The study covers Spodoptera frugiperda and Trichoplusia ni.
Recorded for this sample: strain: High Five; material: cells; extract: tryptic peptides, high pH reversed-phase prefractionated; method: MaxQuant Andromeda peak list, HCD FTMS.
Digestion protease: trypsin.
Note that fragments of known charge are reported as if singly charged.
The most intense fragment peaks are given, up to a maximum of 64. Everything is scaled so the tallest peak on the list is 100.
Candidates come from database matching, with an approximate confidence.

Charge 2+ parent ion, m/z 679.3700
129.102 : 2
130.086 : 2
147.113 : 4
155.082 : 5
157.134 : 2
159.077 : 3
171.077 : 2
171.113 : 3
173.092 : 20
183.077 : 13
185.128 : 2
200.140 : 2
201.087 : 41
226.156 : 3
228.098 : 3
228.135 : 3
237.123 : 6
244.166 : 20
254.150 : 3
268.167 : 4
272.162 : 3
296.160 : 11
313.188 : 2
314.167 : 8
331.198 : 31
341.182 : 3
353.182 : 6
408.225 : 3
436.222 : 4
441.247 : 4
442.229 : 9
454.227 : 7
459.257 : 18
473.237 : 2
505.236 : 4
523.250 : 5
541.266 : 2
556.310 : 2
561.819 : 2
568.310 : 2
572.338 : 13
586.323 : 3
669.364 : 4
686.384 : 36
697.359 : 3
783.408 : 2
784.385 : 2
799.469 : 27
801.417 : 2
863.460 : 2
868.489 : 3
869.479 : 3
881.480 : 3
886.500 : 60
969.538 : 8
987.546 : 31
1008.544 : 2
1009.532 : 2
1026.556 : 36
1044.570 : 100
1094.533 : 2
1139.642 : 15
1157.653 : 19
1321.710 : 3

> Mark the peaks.
y1	147.113
y2	244.166
y3	331.198
y4	459.257
y5	572.338
y6	686.384
y7	799.469
y8	886.500
y9	987.546
y10	1044.570
y11	1157.653
b2	201.087
y1-H2O	129.102
y1-NH3	130.086
y2-H2O	226.156
y3-H2O	313.188
y4-H2O	441.247
y4-NH3	442.229
y6-NH3	669.364
y8-H2O	868.489
y8-NH3	869.479
y9-H2O	969.538
y10-H2O	1026.556
y11-H2O	1139.642
b2-H2O	183.077
b3-H2O	296.160
b4-H2O	353.182
b5-H2O	454.227
b6-H2O	541.266
b9-H2O	881.480
b10-H2O	1009.532
a2	173.092
internal AL-CO	157.134
internal GT	159.077
internal LG	171.113
internal AL	185.128
internal LN-CO	200.140
internal LN	228.135
internal LGT-H2O	254.150
internal LGT	272.162

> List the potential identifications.
EALGTSLNIQSPK (confidence 0.99)